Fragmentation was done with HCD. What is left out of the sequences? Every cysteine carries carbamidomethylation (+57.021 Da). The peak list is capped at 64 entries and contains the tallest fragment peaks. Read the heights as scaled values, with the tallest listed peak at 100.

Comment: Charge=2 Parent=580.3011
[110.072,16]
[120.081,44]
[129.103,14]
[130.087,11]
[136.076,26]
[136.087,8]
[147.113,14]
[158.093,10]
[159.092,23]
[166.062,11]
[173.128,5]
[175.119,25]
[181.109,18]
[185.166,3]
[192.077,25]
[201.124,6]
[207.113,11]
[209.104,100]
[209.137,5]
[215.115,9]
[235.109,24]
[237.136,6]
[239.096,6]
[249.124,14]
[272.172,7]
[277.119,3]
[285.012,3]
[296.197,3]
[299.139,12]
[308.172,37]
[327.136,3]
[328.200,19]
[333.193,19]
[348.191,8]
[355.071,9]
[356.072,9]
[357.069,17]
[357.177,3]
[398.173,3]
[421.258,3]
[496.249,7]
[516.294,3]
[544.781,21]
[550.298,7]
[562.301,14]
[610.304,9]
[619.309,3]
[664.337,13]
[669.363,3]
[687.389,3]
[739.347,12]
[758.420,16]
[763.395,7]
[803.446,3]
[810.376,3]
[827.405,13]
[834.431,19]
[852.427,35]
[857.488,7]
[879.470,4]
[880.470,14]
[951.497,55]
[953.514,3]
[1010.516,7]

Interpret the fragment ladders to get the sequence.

The precursor has m/z 580.3011 and charge 2+, which gives a neutral mass of 1158.588 Da.

Beginning at water plus a proton (19.018), read the y ions from the C-terminus:
y1 147.113: +128.095 = K
y2 333.193: +186.080 = W
y4 610.304: +277.111 = a gap (could be N + Y, in either order)
y5 739.347: +129.043 = E
y6 852.427: +113.080 = L/I
y7 951.497: +99.070 = V
MH+ minus the last y ion: 208.10 = a gap (could be A + H, in either order)

Beginning at a proton (1.007), read the b ions from the N-terminus:
b2 209.104: +208.097 = a gap (could be A + H, in either order)
b3 308.172: +99.068 = V
b4 421.258: +113.086 = L/I
b5 550.298: +129.040 = E
b6 664.337: +114.039 = N
b7 827.405: +163.068 = Y
MH+ less water exceeds the last b ion by 314.18, corresponding to a gap (could be K + W, in either order)

Putting the steps together: <gap 208.097>VLENYWK. This is not a full sequence. Each L may be isoleucine.

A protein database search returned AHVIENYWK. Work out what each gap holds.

AH accounts for the 208.097 gap (calc. 208.096).
Peptide mass: 1158.582 Da (calculated).

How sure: 99%
Fragment assignments:
ion	m/z
b2	209.104
y7	951.497
b3	308.172
y6	852.427
Y immonium	136.076
W immonium	159.092
y8^2	544.781
y2	333.193
a2	181.109
H immonium	110.072
y1	147.113
y1-18	129.103
b6	664.337
b7	827.405
y5	739.347
y1-17	130.087
y4	610.304
b5	550.298
int. HV	237.136
int. IEN	357.177
b4	421.258
b7-17	810.376